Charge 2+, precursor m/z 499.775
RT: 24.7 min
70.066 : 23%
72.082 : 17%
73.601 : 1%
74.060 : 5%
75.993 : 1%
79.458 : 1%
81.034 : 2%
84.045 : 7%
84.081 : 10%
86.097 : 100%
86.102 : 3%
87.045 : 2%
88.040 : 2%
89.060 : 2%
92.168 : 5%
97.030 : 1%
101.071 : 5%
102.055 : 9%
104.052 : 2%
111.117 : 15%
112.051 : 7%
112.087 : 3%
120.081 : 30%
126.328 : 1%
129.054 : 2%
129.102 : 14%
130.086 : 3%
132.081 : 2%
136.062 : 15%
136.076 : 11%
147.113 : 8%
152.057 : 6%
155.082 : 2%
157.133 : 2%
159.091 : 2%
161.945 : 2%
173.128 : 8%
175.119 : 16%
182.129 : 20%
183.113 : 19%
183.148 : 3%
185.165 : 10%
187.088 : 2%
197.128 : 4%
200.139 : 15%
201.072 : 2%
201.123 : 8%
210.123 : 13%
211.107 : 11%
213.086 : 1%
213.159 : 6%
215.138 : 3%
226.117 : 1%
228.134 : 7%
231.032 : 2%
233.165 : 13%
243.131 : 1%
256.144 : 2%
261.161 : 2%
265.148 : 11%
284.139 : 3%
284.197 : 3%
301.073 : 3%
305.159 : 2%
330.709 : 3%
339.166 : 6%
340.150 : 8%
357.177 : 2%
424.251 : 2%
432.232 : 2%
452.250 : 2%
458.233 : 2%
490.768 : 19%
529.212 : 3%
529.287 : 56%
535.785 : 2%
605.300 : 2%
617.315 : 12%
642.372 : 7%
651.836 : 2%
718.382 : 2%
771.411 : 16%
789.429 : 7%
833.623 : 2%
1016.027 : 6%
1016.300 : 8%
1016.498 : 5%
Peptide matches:
* QVEIPWAR: 0.98
Calculated monoisotopic mass: 997.5345 Da
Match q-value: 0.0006
Neutral mass: 997.535 Da
Annotated peaks: {"70.066": "immonium P", "72.082": "immonium V", "84.045": "immonium E-H2O", "86.097": "immonium L/I", "101.071": "a1", "102.055": "immonium E", "112.087": "immonium R-NH3", "159.091": "immonium W", "175.119": "y1", "200.139": "a2", "210.123": "b2-H2O", "211.107": "b2-NH3", "215.138": "EI-CO internal", "228.134": "b2", "243.131": "EI internal", "256.144": "PW-CO internal", "265.148": "y4^2+", "284.139": "PW internal", "339.166": "b3-H2O", "340.150": "b3-NH3", "357.177": "b3", "432.232": "y3", "452.250": "b4-H2O", "490.768": "precursor-H2O^2+", "529.287": "y4", "642.372": "y5", "771.411": "y6"}

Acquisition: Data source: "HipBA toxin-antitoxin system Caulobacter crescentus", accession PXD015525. The sample was prepared from Caulobacter vibrioides NA1000. Sample details: strain: NA1000; material: cells; genotype: wild type; time: exponential phase; medium: PYE; extract: SCX fraction, IMAC phosphopeptide enrichment. Enzyme: trypsin. Which instrument and fragmentation? Q Exactive and HCD.